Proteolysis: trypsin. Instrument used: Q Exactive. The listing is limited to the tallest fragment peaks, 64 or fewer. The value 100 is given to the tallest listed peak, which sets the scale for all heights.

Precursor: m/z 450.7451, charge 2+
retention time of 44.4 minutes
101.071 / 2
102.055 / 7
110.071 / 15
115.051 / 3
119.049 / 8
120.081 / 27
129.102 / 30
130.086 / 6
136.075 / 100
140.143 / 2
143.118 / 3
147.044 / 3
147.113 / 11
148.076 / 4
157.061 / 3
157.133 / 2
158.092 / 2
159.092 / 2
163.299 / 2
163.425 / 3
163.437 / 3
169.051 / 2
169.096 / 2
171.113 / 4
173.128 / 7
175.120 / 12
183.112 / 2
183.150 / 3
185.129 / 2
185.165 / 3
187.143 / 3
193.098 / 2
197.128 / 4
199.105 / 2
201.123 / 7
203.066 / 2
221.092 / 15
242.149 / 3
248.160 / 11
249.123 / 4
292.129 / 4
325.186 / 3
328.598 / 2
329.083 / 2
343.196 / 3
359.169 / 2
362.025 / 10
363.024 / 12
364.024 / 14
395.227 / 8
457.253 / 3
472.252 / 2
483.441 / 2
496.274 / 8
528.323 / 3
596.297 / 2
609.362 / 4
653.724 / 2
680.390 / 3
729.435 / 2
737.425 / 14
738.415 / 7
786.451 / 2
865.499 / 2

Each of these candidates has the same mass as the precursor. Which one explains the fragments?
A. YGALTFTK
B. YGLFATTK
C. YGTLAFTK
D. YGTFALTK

Answer: A
Counting the matched b and y ions gives 9 for A, 5 for B, 6 for C and 5 for D.

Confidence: 99%
Interpreted peaks: 120.08 -> imm F | 129.10 -> y1-H2O | 130.09 -> y1-NH3 | 136.08 -> imm Y | 147.11 -> y1 | 157.13 -> int(AL-CO) | 185.13 -> int(AL) | 193.10 -> a2 | 221.09 -> b2 | 242.15 -> int(GAL) | 248.16 -> y2 | 249.12 -> int(TF) | 292.13 -> b3 | 343.20 -> int(GALT) | 395.23 -> y3 | 496.27 -> y4 | 609.36 -> y5 | 680.39 -> y6 | 737.43 -> y7